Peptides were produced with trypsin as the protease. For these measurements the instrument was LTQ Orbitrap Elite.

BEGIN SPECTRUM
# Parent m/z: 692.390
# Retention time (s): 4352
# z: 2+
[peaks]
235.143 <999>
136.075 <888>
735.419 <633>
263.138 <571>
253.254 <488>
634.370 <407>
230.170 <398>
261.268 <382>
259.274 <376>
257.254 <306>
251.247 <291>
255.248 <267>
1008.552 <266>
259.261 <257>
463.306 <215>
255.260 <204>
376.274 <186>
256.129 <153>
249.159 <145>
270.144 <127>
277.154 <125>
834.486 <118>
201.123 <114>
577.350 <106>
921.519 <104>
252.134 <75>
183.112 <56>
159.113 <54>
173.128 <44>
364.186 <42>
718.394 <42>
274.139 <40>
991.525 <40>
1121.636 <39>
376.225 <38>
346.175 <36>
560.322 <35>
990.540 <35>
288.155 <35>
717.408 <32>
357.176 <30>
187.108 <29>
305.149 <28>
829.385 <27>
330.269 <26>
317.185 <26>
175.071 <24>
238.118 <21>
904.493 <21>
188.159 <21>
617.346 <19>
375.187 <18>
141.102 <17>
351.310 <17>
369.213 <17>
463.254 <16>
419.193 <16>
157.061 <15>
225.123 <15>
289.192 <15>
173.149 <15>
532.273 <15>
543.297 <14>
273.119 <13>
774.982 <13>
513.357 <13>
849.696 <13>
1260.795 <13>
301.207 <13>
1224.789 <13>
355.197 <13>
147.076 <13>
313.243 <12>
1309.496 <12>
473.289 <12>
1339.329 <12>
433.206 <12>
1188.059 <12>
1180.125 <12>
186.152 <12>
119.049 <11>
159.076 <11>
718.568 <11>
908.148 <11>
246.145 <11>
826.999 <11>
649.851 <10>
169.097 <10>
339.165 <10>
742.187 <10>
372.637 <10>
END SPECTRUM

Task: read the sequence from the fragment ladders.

Neutral precursor mass: 1382.765 Da, from m/z 692.390 at charge 2+.

y ladder (C-terminus first), start = water + proton (19.018):
y1 376.274: +357.256 = K(+229.16)
y2 463.306: +87.032 = S
y3 577.350: +114.044 = N
y4 634.370: +57.020 = G
y5 735.419: +101.049 = T
y6 834.486: +99.067 = V
y7 921.519: +87.033 = S
y8 1008.552: +87.033 = S
y9 1121.636: +113.084 = L/I
Taking the last y ion from MH+ leaves 262.14 = a mass that would fit V + Y

b ladder as read from the N-terminus, with a proton (1.007) as the base:
b2 263.138: +262.131 = a mass that would fit V + Y
b3 376.225: +113.087 = L/I
b4 463.254: +87.029 = S

These singly charged ions give only part of the sequence: {262.131}LSSVTGNSK(tmt). I and L are not distinguished.

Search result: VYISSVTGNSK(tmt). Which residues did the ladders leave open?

Gap 262.131 -> VY (262.132)
The whole peptide comes to 1382.761 Da, against 1382.765 measured.

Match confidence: high
Fragment matches:
* 136.075 = Y immonium
* 147.076 = internal SS-CO
* 157.061 = internal SS-H2O
* 159.076 = internal TG
* 159.113 = internal SV-CO
* 169.097 = internal SV-H2O
* 173.128 = internal IS-CO
* 175.071 = internal SS
* 183.112 = internal IS-H2O
* 187.108 = internal SV
* 201.123 = internal IS
* 230.170 = cleaved tag
* 235.143 = a2
* 249.159 = internal YI-CO
* 256.129 = internal SSV-H2O
* 263.138 = b2
* 270.144 = internal ISS-H2O
* 273.119 = internal TGN
* 274.139 = internal SSV
* 277.154 = internal YI
* 288.155 = internal ISS
* 346.175 = internal YIS-H2O
* 364.186 = internal YIS
* 375.187 = internal SSVT
* 376.225 = b3
* 376.274 = y1
* 463.254 = b4
* 463.306 = y2
* 532.273 = b5-H2O
* 560.322 = y3-NH3
* 577.350 = y3
* 617.346 = y4-NH3
* 634.370 = y4
* 717.408 = y5-H2O
* 718.394 = y5-NH3
* 735.419 = y5
* 834.486 = y6
* 904.493 = y7-NH3
* 921.519 = y7
* 990.540 = y8-H2O
* 991.525 = y8-NH3
* 1008.552 = y8
* 1121.636 = y9